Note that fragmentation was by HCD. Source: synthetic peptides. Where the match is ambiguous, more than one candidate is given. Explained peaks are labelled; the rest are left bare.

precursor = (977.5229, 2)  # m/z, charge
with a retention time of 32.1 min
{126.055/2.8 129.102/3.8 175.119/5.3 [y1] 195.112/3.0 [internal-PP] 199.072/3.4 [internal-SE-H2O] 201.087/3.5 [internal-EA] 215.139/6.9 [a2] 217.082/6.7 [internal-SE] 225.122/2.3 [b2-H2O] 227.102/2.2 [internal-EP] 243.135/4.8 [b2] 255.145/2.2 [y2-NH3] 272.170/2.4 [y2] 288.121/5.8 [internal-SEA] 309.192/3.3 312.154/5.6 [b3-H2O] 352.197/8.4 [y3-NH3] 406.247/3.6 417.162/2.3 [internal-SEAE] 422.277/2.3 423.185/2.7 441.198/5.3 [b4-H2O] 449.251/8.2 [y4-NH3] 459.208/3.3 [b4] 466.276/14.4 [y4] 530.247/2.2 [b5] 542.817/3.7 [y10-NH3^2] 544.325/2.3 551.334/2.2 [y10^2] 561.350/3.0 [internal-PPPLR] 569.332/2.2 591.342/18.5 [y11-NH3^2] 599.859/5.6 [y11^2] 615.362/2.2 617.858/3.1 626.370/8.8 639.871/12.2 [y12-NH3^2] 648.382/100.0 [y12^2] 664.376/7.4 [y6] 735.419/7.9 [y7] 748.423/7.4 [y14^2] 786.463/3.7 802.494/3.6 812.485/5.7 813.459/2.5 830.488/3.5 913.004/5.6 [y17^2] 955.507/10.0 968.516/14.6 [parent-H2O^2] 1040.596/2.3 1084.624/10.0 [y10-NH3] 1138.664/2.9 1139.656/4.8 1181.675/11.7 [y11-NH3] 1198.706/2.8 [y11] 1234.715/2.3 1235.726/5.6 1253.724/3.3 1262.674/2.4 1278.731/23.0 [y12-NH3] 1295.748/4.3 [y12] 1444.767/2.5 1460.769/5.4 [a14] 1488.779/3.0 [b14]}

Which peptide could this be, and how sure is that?
ELSEAEPPPLRAPTPPPR, 0.99

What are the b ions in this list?
b2, b4, b5 and b14.

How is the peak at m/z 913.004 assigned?
m/z: 913.004 | Ion: y17^2 | Description: the last 17 residues (LSEAEPPPLRAPTPPPR), charge 2+

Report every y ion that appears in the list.
y1, y2, y4, y6, y7, y10, y11, y12, y14 and y17.